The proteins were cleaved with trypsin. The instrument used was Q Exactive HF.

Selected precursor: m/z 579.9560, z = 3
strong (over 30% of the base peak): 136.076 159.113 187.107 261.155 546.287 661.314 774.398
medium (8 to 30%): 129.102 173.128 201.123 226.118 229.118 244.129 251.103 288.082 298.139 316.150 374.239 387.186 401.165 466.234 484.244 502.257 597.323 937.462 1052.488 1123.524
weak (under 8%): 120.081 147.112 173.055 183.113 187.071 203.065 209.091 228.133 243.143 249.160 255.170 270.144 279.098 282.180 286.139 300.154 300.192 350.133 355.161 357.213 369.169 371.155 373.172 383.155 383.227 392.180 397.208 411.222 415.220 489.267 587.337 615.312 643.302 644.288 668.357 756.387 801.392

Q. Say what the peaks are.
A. 129.102 [y1-H2O] | 136.076 [immonium Y] | 147.112 [y1] | 159.113 [a2] | 173.055 [internal DG] | 173.128 [internal SI-CO] | 183.113 [internal SI-H2O] | 187.071 [internal AD] | 187.107 [b2] | 201.123 [internal SI] | 203.065 [internal DS] | 228.133 [internal LN] | 229.118 [internal ID] | 243.143 [y2-H2O] | 244.129 [y2-NH3] | 251.103 [internal DY-CO] | 261.155 [y2] | 279.098 [internal DY] | 282.180 [b3-H2O] | 286.139 [internal LDG] | 288.082 [internal DGD] | 298.139 [internal IDS-H2O] | 300.154 [internal IAD] | 300.192 [b3] | 316.150 [internal IDS] | 350.133 [internal ADY] | 357.213 [y3-NH3] | 374.239 [y3] | 387.186 [internal DSIA] | 392.180 [internal DYL] | 397.208 [b4-H2O] | 401.165 [internal LDGD] | 415.220 [b4] | 484.244 [b5-H2O] | 489.267 [y4] | 546.287 [y5] | 597.323 [b6-H2O] | 643.302 [y6-H2O] | 644.288 [y6-NH3] | 661.314 [y6] | 668.357 [b7-H2O] | 756.387 [y7-H2O] | 774.398 [y7] | 801.392 [b8] | 937.462 [y8] | 1052.488 [y9] | 1123.524 [y10]

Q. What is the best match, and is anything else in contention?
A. SVIDSIADYLDGDLNK, confident, 99%

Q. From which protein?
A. DNA-directed RNA polymerase subunit beta (rpoB, Q8DS46), residues 318 to 333.

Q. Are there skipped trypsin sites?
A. No.

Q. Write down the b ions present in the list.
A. b2, b3, b4 and b8.

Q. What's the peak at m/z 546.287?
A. m/z 546.287 represents y5, namely the last 5 residues (GDLNK), charge 1+.